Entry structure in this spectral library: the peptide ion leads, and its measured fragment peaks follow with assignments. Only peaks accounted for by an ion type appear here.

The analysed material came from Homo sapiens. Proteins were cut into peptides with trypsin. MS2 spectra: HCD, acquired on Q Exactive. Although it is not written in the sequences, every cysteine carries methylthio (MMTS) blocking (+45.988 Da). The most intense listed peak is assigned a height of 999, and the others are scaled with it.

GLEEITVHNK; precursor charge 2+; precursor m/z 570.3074
(84.04, 78) = imm E-H2O
(84.08, 215) = imm K-NH3
(86.10, 657) = imm L/I
(102.06, 192) = imm E
(110.07, 282) = imm H
(129.10, 440) = y1-H2O
(130.09, 60) = y1-NH3
(143.12, 999) = a2
(147.11, 120) = y1
(171.11, 552) = b2
(215.14, 51) = int IT
(231.10, 60) = int EE-CO
(241.08, 86) = int EE-H2O
(244.13, 39) = y2-NH3
(252.11, 113) = int HN
(259.09, 173) = int EE
(261.15, 202) = y2
(300.15, 113) = b3
(338.18, 70) = int TVH
(381.19, 62) = y3-NH3
(398.21, 342) = y3
(429.20, 91) = b4
(476.25, 126) = y8-H2O^2
(580.32, 40) = y5-H2O
(598.33, 330) = y5
(711.41, 222) = y6
(840.46, 187) = y7
(951.49, 51) = y8-H2O
(969.50, 158) = y8
Confidence: confident

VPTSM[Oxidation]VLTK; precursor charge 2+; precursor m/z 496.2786
(70.07, 999) = imm P
(72.08, 552) = imm V
(74.06, 61) = imm T
(84.08, 357) = imm K-NH3
(86.10, 396) = imm L/I
(129.10, 386) = y1-H2O
(130.09, 176) = y1-NH3
(147.11, 371) = y1
(169.13, 158) = a2
(171.11, 130) = int PT-CO
(197.13, 40) = b2
(199.11, 57) = int PT
(215.14, 44) = int LT
(248.16, 116) = y2
(361.24, 46) = y3
(414.74, 119) = y8-CH4SO^2
(446.74, 692) = y8^2
(532.24, 44) = b5
(694.38, 180) = y6
(731.43, 140) = y7-CH4SO
(795.42, 256) = y7
(892.48, 50) = y8
Confidence: confident

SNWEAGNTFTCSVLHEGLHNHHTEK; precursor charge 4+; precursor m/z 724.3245
(202.08, 442) = b2
(243.11, 77) = int AGN
(255.11, 100) = int GNT-H2O
(273.12, 84) = int GNT
(288.13, 136) = int WE-CO
(316.13, 262) = int WE
(344.15, 94) = int AGNT
(371.13, 209) = b3-NH3
(377.20, 196) = y3
(388.16, 208) = b3
(496.25, 76) = y4-H2O
(500.18, 152) = b4-NH3
(514.26, 195) = y4
(571.22, 98) = b5-NH3
(651.32, 122) = y5
(669.82, 337) = y11^2
(726.36, 238) = y12^2
(765.36, 171) = y6
(775.89, 110) = y13^2
(819.41, 300) = y14^2
(884.91, 100) = y15-H2O^2
(885.40, 193) = y7-NH3
(893.91, 505) = y15^2
(902.42, 178) = y7
(935.42, 235) = y16-H2O^2
(944.43, 999) = y16^2
(1008.95, 106) = y17-H2O^2
(1009.46, 184) = y17-NH3^2
(1017.97, 614) = y17^2
(1059.98, 132) = y18-NH3^2
(1068.49, 193) = y18^2
(1068.99, 285) = y18^2 iso1
(1072.52, 320) = y9
(1145.51, 104) = y20-NH3^2
(1154.02, 119) = y20^2
(1201.57, 192) = y10
(1338.62, 197) = y11
(1451.71, 114) = y12
Confidence: confident